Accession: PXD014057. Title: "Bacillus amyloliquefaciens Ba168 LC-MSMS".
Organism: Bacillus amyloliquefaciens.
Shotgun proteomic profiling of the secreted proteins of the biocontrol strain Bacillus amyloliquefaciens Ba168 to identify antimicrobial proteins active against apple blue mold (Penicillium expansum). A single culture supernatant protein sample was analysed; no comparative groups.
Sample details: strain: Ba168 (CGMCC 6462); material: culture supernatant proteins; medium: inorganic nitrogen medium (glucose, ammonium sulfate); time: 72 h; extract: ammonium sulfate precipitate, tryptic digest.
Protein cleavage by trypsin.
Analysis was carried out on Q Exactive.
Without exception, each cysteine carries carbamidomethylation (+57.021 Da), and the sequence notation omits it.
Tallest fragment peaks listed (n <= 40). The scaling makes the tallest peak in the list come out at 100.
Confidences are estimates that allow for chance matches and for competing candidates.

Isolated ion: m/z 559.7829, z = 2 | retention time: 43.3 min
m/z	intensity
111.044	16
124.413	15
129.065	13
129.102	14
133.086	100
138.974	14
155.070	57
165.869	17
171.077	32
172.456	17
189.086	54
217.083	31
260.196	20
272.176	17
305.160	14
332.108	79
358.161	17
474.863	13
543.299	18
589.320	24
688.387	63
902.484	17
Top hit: TDDVVEEIAK
Certainty: very likely
PTMs: none
Mass error: +0.9 ppm
Matched intensity: 45%
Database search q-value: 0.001
Observed mass: 1117.551 Da
Order not shown by the fragments: T1-D2, E6-K10
What each peak is: 332.11 = b3, 688.39 = y6, 189.09 = a2, 217.08 = b2, 589.32 = y5, 358.16 = internal VEE, 902.48 = y8, 129.10 = y1-H2O